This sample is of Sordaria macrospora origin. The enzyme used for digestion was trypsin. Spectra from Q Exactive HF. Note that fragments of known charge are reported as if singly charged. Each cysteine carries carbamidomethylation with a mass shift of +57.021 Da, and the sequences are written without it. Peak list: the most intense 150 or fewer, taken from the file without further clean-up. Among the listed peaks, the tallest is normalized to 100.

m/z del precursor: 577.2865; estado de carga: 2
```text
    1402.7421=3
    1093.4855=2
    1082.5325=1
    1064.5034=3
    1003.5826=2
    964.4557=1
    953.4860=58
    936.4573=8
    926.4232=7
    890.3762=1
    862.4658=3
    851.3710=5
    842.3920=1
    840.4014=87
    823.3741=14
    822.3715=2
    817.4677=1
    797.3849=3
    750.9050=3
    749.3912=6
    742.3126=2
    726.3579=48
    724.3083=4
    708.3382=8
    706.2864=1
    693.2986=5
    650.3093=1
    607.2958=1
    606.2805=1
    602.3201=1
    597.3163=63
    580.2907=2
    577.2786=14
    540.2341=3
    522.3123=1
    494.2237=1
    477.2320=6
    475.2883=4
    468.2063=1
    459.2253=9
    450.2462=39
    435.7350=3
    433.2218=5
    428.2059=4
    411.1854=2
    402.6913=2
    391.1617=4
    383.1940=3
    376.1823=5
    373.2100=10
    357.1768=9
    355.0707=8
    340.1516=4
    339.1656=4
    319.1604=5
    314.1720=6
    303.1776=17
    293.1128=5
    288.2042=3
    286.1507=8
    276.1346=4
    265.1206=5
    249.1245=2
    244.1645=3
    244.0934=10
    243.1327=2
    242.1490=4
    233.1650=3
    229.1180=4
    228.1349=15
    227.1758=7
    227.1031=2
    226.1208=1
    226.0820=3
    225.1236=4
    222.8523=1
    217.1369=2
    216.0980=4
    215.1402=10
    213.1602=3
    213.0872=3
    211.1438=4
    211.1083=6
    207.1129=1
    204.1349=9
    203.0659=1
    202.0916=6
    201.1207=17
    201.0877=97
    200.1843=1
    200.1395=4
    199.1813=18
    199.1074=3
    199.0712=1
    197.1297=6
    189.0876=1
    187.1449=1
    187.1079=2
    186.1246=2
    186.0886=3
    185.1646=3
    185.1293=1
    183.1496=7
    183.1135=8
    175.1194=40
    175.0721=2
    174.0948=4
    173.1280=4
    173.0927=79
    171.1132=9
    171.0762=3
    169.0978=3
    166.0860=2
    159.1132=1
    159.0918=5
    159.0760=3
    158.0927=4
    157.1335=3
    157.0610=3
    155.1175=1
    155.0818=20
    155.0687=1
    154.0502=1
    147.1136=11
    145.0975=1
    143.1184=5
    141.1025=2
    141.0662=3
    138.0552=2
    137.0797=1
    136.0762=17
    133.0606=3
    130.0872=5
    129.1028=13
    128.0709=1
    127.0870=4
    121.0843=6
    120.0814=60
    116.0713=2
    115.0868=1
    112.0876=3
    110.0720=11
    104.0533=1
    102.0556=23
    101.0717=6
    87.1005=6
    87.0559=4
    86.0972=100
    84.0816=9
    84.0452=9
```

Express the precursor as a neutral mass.
The calculation (m/z − 1.00728) × 2 returns 1152.558 Da.

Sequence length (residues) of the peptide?
9 residues in total.

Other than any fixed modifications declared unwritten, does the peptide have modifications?
Nope.

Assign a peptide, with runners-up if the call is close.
{"AELNEFFQR": "99%"}

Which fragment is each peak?
ion	m/z
Imm-E-H2O	84.0452
Imm-L/I	86.0972
Imm-N	87.0559
Imm-L/I 13C	87.1005
Imm-Q	101.0717
Imm-E	102.0556
Imm-R-NH3	112.0876
Imm-F	120.0814
Imm-F 13C	121.0843
y1-NH3	158.0927
a2	173.0927
a2 13C	174.0948
y1	175.1194
internal LN-CO	200.1395
b2	201.0877
b2 13C	202.0916
internal EL-CO	215.1402
internal NE-CO	216.0980
internal EL-H2O	225.1236
internal NE-H2O	226.0820
internal LN	228.1349
internal EL	243.1327
internal NE	244.0934
internal FQ	276.1346
y2-NH3	286.1507
y2	303.1776
b3	314.1720
internal ELN-H2O	339.1656
internal ELN	357.1768
internal NEF	391.1617
b4-NH3	411.1854
y3-NH3	433.2218
y3	450.2462
b5-NH3	540.2341
y4-NH3	580.2907
y4	597.3163
y5	726.3579
y6-NH3	823.3741
y6	840.4014
y7-NH3	936.4573
y7	953.4860
y8	1082.5325

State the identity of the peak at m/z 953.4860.
The peak at m/z 953.4860 is assigned to y7, which represents the last 7 residues (LNEFFQR), charge 1+.

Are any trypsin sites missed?
There are none.

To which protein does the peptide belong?
40S ribosomal protein S3 (SMACR_01921, A0A8S8ZF38), residues 22 to 30.

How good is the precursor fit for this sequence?
Compared with the calculated m/z (577.2855), the error amounts to +1.8 ppm.